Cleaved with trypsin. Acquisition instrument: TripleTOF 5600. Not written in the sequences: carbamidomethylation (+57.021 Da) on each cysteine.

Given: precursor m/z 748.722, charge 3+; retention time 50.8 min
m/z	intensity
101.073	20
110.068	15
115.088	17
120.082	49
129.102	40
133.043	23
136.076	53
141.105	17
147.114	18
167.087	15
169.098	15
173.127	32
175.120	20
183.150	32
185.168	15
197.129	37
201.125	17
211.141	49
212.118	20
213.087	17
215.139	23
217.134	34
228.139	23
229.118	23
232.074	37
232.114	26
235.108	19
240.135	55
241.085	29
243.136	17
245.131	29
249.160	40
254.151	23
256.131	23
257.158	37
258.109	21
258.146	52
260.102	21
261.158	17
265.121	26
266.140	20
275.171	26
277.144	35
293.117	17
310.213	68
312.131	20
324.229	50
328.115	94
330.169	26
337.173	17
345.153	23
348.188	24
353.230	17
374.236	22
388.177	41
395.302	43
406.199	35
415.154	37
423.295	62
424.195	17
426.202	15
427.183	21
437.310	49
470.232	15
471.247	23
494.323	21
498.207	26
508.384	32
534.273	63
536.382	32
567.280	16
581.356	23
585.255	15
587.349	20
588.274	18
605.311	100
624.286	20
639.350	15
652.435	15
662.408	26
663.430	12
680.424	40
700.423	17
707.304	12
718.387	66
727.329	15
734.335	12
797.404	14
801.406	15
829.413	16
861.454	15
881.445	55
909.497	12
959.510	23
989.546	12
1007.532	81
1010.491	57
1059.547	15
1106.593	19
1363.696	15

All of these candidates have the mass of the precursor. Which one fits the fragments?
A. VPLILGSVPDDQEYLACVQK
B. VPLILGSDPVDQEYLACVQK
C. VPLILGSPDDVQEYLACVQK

Answer: C, VPLILGSPDDVQEYLACVQK.

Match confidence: 0.99
Peak identities:
ion	m/z
y1-H2O	129.102
immonium C(cam)	133.043
immonium Y	136.076
y1	147.114
b2	197.129
y2-H2O	257.158
y2-NH3	258.146
y2	275.171
b3	310.213
int. YLA	348.188
y3	374.236
a4	395.302
b4	423.295
int. PLIL	437.310
a5	508.384
y4	534.273
b5	536.382
y5-NH3	588.274
y5	605.311
a7	652.435
b7-H2O	662.408
b7	680.424
y6	718.387
y12 2+	734.335
y7	881.445
b10-H2O	989.546
b10	1007.532
y8	1010.491
b11	1106.593
b13	1363.696